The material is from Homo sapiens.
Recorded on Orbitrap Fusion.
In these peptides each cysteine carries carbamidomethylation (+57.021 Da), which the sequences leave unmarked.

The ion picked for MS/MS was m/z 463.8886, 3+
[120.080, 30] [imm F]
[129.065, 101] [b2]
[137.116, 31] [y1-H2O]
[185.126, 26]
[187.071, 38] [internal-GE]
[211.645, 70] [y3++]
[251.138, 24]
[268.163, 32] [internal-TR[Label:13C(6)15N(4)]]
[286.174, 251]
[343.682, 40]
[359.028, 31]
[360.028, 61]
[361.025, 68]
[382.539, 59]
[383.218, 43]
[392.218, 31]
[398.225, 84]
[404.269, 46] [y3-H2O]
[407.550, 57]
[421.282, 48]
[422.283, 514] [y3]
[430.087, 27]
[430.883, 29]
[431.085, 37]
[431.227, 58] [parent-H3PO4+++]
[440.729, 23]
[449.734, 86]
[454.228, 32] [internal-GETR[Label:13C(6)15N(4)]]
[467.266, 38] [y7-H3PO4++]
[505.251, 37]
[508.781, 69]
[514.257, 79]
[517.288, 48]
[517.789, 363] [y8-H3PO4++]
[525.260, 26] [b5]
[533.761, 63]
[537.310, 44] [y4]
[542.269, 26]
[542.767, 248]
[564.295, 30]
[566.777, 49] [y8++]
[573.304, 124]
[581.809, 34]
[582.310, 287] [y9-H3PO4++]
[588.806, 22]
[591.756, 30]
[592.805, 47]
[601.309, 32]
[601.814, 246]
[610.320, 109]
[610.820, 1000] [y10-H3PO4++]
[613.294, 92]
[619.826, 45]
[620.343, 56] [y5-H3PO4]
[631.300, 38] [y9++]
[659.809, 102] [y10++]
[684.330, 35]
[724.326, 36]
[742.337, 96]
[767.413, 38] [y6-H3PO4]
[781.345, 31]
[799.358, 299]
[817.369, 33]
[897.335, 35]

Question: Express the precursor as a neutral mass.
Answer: Taking the proton mass 1.00728 off the m/z and then multiplying by 3 gives 1388.644 Da.

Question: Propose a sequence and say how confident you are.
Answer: AGETR[Label:13C(6)15N(4)]FT[Phospho]DTR[Label:13C(6)15N(4)]K[Label:13C(6)15N(2)] (prob. 98%)

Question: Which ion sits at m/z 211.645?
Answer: The signal at m/z 211.645 corresponds to y3++, namely the last 3 residues (TRK), charge 2+.

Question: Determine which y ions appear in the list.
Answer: y3, y4, y8, y9 and y10.

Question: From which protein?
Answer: Elongation factor 2 (EEF2, P13639), residues 51 to 61.

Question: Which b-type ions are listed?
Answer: b2 and b5.